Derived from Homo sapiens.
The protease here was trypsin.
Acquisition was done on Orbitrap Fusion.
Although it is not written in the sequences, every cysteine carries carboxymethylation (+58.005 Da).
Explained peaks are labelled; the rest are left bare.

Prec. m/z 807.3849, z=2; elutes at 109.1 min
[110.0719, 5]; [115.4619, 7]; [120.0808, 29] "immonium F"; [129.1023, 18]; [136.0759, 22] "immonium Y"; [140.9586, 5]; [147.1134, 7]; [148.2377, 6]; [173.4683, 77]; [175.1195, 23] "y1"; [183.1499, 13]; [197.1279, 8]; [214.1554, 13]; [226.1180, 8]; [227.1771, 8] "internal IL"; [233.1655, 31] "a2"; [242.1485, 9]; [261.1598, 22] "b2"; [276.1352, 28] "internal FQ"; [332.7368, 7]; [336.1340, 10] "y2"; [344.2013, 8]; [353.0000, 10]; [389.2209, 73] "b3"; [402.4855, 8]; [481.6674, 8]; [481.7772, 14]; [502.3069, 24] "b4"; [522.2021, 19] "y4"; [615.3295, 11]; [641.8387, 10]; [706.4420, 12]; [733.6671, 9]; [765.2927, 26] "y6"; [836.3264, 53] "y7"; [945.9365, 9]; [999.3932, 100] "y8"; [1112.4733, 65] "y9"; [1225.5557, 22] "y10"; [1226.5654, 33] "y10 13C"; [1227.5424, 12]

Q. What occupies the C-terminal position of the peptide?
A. R = arginine.

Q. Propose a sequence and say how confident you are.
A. IFQILYANEGECR
ID confidence: near certain

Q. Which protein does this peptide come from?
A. Rho-associated protein kinase 1 (ROCK1, Q13464), residues 1195 to 1207.